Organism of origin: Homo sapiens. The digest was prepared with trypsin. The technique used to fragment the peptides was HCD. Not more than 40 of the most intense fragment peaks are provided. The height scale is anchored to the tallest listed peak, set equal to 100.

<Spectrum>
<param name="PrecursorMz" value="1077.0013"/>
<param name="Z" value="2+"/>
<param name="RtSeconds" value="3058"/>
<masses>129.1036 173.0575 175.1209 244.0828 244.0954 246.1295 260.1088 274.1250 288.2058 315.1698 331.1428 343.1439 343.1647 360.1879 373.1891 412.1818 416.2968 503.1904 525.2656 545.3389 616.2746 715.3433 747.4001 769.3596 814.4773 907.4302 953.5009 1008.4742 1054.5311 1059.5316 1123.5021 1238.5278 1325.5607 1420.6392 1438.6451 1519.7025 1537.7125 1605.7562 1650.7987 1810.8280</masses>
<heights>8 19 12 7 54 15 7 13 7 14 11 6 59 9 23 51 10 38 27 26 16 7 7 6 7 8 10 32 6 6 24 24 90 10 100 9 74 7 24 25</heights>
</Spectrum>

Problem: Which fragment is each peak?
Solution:
m/z 175.1209: y1
m/z 288.2058: y2
m/z 416.2968: y3
m/z 545.3389: y4
m/z 747.4001: y6
m/z 907.4302: y7
m/z 1008.4742: y8
m/z 1123.5021: y9
m/z 1238.5278: y10
m/z 1325.5607: y11
m/z 1438.6451: y12
m/z 1537.7125: y13
m/z 769.3596: y13++
m/z 1650.7987: y14
m/z 1810.8280: y15
m/z 173.0575: b1
m/z 244.0954: b2
m/z 343.1647: b3
m/z 503.1904: b4
m/z 616.2746: b5
m/z 715.3433: b6
m/z 1420.6392: y12-H2O
m/z 1519.7025: y13-H2O
m/z 331.1428: internal AVC[Carbamidomethyl]
m/z 373.1891: internal VC[Carbamidomethyl]I

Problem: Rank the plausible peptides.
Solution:
#1 [Carbamyl]-EAVC[Carbamidomethyl]IVLSDDTC[Carbamidomethyl]SDEKIR [99%]